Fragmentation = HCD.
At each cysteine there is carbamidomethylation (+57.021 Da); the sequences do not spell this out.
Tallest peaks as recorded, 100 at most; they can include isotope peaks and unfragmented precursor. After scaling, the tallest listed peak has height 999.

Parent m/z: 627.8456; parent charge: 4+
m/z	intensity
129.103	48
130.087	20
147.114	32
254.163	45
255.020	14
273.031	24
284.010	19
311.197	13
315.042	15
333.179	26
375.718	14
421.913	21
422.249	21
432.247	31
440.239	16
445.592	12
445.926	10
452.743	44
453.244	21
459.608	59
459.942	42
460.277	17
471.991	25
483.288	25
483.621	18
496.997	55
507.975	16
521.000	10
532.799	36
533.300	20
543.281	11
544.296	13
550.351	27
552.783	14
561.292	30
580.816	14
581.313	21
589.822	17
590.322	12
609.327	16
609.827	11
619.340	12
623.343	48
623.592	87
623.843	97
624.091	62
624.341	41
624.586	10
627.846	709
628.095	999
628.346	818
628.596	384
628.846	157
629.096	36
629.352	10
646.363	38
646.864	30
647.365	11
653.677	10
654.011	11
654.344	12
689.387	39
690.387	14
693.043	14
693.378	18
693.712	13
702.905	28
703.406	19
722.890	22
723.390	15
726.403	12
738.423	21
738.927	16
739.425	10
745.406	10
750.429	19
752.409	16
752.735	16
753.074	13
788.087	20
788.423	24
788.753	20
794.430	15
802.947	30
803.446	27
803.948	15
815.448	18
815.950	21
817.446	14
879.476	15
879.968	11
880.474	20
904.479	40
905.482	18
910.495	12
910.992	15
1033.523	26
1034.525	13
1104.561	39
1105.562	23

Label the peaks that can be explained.
147.114 = y1, 333.179 = y3, 432.247 = y4, 561.292 = y5, 689.387 = y6, 817.446 = y7, 904.479 = y8, 452.743 = y8(2+), 1033.523 = y9, 1104.561 = y10, 552.783 = y10(2+), 609.327 = y11(2+), 722.890 = y13(2+), 815.448 = y15(2+), 653.677 = y18(3+), 752.409 = y21(3+), 254.163 = b2, 550.351 = b5, 311.197 = b6(2+), 750.429 = b7, 375.718 = b7(2+), 879.476 = b8, 440.239 = b8(2+), 532.799 = b10(2+), 589.822 = b11(2+), 646.363 = b12(2+), 702.905 = b13(2+), 738.423 = b14(2+), 802.947 = b15(2+), 910.495 = b17(2+), 693.043 = b19(3+), 788.087 = b22(3+), 129.103 = y1-H2O, 130.087 = y1-NH3, 543.281 = y5-H2O, 580.816 = b11-H2O(2+), 581.313 = b11-NH3(2+), 794.430 = b15-NH3(2+), 623.343 = precursor-H2O(4+), 623.592 = precursor-NH3(4+), 627.846 = precursor(4+), 453.244 = y8(2+) iso1, 533.300 = b10(2+) iso1, 590.322 = b11(2+) iso1, 609.827 = y11(2+) iso1, 623.843 = precursor-NH3(4+) iso1, 624.091 = precursor-NH3(4+) iso2, 624.341 = precursor-NH3(4+) iso3, 628.095 = precursor(4+) iso1, 628.346 = precursor(4+) iso2, 628.596 = precursor(4+) iso3, 646.864 = b12(2+) iso1, 647.365 = b12(2+) iso2, 654.011 = y18(3+) iso1, 654.344 = y18(3+) iso2, 690.387 = y6 iso1, 693.378 = b19(3+) iso1, 693.712 = b19(3+) iso2, 703.406 = b13(2+) iso1, 723.390 = y13(2+) iso1, 738.927 = b14(2+) iso1, 739.425 = b14(2+) iso2, 788.423 = b22(3+) iso1, 788.753 = b22(3+) iso2, 803.446 = b15(2+) iso1, 803.948 = b15(2+) iso2, 815.950 = y15(2+) iso1, 905.482 = y8 iso1, 910.992 = b17(2+) iso1, 1034.525 = y9 iso1, 1105.562 = y10 iso1

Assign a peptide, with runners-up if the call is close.
PRPAKAEEGKNILAESQKEVGEK
Estimated confidence: confident, 99%

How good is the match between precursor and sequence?
The calculated m/z is 627.8409, so the error is +7.5 ppm.

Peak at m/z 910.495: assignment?
The m/z 910.495 peak is b17(2+), meaning the first 17 residues (PRPAKAEEGKNILAESQ), charge 2+.

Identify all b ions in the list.
b2, b5, b6, b7, b8, b10, b11, b12, b13, b14, b15, b17, b19 and b22.

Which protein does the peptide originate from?
Myosin light chain kinase 2, skeletal/cardiac muscle (MYLK2, Q9H1R3), residues 188 to 210.